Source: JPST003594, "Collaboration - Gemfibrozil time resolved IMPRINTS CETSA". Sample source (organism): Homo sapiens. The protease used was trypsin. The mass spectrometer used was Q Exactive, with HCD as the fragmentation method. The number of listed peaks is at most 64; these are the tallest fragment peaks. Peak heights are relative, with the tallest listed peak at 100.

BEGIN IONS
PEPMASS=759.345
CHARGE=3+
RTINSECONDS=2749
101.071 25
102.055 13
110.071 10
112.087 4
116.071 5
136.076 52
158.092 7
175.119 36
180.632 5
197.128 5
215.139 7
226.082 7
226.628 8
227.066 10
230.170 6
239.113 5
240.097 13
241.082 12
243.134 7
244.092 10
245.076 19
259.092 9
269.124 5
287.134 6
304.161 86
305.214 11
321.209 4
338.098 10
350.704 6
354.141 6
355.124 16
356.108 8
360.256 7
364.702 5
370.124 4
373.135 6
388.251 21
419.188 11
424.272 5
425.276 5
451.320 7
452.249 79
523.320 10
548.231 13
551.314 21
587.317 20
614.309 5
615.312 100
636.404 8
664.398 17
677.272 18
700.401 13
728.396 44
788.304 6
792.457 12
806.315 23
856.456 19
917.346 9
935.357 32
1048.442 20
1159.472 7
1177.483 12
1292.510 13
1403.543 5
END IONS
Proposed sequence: [+304.2071]-M[+15.9949]YLQQDELEEEEDER
Confidence: very high
Mods: a TMTpro tag on the N-terminus and oxidation on M1 | Chemical formula: C88[13C]7H147N21[15N]2O39S | Calculated mass: 2275.0123 Da | Intensity explained: 82% | Source protein: Roundabout homolog 1 (ROBO1, Q9Y6N7) | Protein positions: 1223-1237 | Taxon: Homo sapiens | Residues the ladder does not order: none
Matched peaks: b2 (615.31), y2 (304.16), b1 (452.25), imm Y (136.08), b3 (728.40), y1 (175.12), y7 (935.36), imm Q (101.07), y6 (806.32), b2-CH4SO (551.31), y8 (1048.44), a2 (587.32), int(DE) (245.08), b4 (856.46), y5 (677.27), b3-CH4SO (664.40), int(QDE-H2O) (355.12), imm E (102.06), y4 (548.23), a3 (700.40), y10 (1292.51), int(EE-H2O) (241.08), b4-CH4SO (792.46), y9 (1177.48), y3 (419.19), cleaved tag (305.21), int(DE-H2O) (227.07), int(QD) (244.09), y7-H2O (917.35), int(EE) (259.09), y1-NH3 (158.09), int(EL-CO) (215.14), int(EL) (243.13), y9-H2O (1159.47), y6-H2O (788.30), y2-NH3 (287.13), int(QDE) (373.14), y11-NH3 (1403.54), imm R-NH3 (112.09)